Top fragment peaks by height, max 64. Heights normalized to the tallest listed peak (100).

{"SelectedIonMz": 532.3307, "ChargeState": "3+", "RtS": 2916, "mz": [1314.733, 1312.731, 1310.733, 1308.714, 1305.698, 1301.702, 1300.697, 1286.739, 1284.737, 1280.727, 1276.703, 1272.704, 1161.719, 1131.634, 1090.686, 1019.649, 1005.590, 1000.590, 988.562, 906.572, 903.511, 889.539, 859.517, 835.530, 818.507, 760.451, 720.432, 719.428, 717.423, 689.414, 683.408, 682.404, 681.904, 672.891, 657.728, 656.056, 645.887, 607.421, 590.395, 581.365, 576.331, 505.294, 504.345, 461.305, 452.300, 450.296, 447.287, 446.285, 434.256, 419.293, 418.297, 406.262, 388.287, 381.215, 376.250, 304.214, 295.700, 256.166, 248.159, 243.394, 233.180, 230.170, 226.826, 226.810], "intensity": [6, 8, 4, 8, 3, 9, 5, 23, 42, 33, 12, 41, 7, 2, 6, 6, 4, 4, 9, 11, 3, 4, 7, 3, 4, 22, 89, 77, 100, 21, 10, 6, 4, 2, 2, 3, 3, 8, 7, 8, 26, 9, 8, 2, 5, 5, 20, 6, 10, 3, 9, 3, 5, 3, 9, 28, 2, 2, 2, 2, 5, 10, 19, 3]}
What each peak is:
y2 +K(tmtpro)R: 607.42
y2^2: 304.21
y4 +VE: 835.53
y5 +A: 906.57
y6 +L: 1019.65
y7 +A: 1090.69
y8 +A: 1161.72
y8^2: 581.37
b1 +(tmtpro)-E: 434.26
b2 +A: 505.29
b3 +A: 576.33
b4 +L: 689.41
b5 +A: 760.45
b6 +V: 859.52
b7 +E: 988.56
y2-17: 590.40
y2-17^2: 295.70
y4-17: 818.51
y5-17: 889.54
a1: 406.26
internal-AAL: 256.17
Assignment: (tmtpro)-EAALAVEK(tmtpro)R
Assignment confidence: 0.99
Next best: -
Chemical formula: C58[13C]14H125N15[15N]4O20
Precursor error: +0.2 ppm
Bonds covered: 7 of 8
Organism: Bdellovibrio bacteriovorus
Observed mass: 1593.970 Da
Order taken from the database: K8-R9

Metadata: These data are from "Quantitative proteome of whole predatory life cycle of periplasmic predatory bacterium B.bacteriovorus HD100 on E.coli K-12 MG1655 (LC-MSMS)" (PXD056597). The material is from Bdellovibrio bacteriovorus HD100. Conditions of this sample: strain: HD100 and K-12 MG1655; material: cell pellet; genotype: wild type; medium: Ca/HEPES buffer. Enzyme: trypsin. The instrument in this experiment was Orbitrap Fusion Lumos.